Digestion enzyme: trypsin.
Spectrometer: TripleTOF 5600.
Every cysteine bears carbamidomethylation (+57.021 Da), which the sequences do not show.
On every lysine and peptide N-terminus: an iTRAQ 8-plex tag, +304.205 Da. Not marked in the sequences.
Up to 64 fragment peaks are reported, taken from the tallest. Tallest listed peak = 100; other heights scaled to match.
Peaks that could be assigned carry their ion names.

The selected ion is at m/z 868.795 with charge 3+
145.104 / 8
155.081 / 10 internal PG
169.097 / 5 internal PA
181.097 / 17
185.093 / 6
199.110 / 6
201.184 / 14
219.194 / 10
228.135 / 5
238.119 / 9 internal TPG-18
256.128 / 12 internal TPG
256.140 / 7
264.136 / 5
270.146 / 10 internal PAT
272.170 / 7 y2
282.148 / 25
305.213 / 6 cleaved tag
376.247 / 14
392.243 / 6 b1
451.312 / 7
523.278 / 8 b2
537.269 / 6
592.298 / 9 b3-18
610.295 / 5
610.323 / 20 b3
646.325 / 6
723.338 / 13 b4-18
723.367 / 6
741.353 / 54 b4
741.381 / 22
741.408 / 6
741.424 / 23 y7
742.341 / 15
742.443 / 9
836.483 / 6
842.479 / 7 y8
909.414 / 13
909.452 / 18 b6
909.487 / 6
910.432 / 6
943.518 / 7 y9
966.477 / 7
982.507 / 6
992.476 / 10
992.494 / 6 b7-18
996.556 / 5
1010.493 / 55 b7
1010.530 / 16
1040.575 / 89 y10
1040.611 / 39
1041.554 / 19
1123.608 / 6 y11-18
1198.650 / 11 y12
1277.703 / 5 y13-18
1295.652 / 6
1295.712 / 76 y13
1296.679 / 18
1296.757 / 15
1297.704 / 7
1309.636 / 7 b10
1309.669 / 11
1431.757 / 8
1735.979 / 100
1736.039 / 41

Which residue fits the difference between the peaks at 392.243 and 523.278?
Gap 131.035: methionine (M), residue mass 131.040.

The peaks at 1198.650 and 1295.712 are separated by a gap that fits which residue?
Here the gap is 97.062, a match for proline (P) with its residue mass of 97.053.

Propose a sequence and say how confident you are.
SMSMPATPTTPGTPTTPLSATPR, probability 0.90

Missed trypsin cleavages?
None were missed.